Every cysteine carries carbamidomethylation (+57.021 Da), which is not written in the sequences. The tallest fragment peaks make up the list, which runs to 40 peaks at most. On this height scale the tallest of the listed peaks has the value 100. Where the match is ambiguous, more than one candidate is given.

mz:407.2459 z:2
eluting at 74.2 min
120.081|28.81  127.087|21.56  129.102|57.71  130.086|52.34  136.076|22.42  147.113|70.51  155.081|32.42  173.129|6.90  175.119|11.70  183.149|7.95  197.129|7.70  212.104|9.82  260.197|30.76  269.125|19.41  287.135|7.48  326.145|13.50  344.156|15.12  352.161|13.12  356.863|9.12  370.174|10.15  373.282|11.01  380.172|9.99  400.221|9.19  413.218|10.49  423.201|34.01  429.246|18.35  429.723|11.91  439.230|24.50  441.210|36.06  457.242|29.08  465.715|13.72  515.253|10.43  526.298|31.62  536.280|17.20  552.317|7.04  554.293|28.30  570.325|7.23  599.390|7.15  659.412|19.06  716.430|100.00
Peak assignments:
* 147.11 = y1 +K
* 260.20 = y2 +I
* 373.28 = y3 +L
* 659.41 = y7
* 716.43 = y8 +G
* 155.08 = b2 +PG
* 212.10 = b3 +G
* 269.13 = b4 +G
* 370.17 = b5 +T
* 441.21 = b6 +A
* 554.29 = b7 +L
* 129.10 = y1-18
* 130.09 = y1-17
* 352.16 = b5-18
* 423.20 = b6-18
* 536.28 = b7-18
* 127.09 = a2
* 413.22 = a6
* 526.30 = a7
* 287.14 = int. GGTA
Best hit: PGGGTALIK 0.99
Modifications: none
Monoisotopic mass: 812.4756 Da
Bond coverage: 8 of 8
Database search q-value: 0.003
Cleavage: one end was not made by the enzyme

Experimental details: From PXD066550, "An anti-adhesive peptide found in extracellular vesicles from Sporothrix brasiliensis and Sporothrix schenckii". Sample: Sporothrix sp. Proteolysis: trypsin. For these measurements the instrument was Orbitrap Exploris 480 and fragmentation was done by HCD.